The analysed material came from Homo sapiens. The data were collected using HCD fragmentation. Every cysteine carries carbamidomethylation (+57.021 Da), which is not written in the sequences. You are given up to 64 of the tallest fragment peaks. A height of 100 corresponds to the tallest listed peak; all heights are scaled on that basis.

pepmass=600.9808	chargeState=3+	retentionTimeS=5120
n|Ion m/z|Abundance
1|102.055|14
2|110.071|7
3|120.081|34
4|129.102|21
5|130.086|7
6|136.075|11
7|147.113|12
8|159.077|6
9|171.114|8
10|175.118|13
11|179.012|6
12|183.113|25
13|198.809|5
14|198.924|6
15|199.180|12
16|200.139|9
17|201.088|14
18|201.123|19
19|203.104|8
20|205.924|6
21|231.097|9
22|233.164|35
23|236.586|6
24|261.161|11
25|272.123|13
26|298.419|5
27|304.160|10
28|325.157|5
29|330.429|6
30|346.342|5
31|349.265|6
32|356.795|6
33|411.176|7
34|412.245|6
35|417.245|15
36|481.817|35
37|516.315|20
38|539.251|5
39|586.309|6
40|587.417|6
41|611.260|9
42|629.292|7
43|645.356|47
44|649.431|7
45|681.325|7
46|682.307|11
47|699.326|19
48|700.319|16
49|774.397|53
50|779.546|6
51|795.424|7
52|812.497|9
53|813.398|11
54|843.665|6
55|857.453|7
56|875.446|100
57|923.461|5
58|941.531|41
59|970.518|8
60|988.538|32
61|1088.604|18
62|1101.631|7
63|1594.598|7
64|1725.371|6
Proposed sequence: QVEAEAALLTEEVLER isolated at M+1
Confidence: 0.45
Not ruled out: Q[+0.9840]VEAEAALLTEEVLER (0.40)
The 1 Da shift has two readings: isotope or deamidation.
Protein match: A-kinase anchor protein 12 (AKAP12, Q02952); Location: 924-939; Species: Homo sapiens
Fragment ions (first sequence): 102.055 immonium E, 175.118 y(1)+, 200.139 a(2)+, 201.088 internal EA, 203.104 internal TE-CO, 231.097 internal TE, 272.123 internal AEA, 304.160 y(2)+, 417.245 y(3)+, 516.315 y(4)+, 539.251 b(5)-H2O+, 611.260 b(6)-NH3+, 645.356 y(5)+, 681.325 b(7)-H2O+, 682.307 b(7)-NH3+, 699.326 b(7)+, 774.397 y(6)+, 875.446 y(7)+, 970.518 y(8)-H2O+, 988.538 y(8)+